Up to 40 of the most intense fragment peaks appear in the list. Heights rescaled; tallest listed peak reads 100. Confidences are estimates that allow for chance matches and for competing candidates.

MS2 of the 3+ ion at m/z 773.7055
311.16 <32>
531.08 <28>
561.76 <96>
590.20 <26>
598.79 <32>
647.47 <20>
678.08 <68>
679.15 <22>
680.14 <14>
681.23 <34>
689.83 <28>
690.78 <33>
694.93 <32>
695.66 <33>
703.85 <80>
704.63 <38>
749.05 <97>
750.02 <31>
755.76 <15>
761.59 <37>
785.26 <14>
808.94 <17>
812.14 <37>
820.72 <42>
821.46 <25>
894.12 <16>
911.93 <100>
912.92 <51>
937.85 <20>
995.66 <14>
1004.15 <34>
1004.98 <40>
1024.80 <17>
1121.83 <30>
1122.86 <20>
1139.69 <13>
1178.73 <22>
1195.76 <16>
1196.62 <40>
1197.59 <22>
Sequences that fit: no reliable match
Neutral mass: 2318.095 Da

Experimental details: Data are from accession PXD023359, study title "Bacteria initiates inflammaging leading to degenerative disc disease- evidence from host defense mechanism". Origin (species): Homo sapiens. Experimental condition: clinical group: normal disc. Protein digestion was performed with trypsin. The instrument in this experiment was LTQ Orbitrap Velos; ions were fragmented by CID. Expect fragment mass errors of up to 0.5 m/z.